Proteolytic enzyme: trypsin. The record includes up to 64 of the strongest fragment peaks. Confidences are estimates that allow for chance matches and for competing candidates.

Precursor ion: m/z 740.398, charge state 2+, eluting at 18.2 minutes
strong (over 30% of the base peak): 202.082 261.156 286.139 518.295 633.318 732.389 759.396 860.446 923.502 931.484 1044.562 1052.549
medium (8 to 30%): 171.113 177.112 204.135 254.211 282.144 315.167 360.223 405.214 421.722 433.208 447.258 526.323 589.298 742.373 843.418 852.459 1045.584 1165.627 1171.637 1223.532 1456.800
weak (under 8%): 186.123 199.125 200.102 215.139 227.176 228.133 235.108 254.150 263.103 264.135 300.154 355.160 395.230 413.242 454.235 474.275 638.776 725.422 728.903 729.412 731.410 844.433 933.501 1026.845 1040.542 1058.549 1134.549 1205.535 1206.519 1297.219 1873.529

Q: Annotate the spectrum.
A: y(2) (204.135) | y(7) (852.459) | y(8) (923.502) | y(9) (1052.549) | y(10) (1165.627) | b(2) (202.082) | b(3) (315.167) | y(2)-H2O (186.123)

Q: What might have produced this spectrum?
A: SNLLEALYC(+57.02)LVGK
Confidence: confident, 99%

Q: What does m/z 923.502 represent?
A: Ion y(8) is the peak at m/z 923.502: the last 8 residues (ALYCLVGK), charge 1+.

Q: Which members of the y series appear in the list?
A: y2, y7, y8, y9 and y10.

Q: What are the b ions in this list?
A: b2 and b3.

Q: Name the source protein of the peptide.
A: ATPase AAA (AA973_01780, A0A1A9H824, Helicobacter pylori), residues 36 to 48 (not unique: other genes encoding it, 12).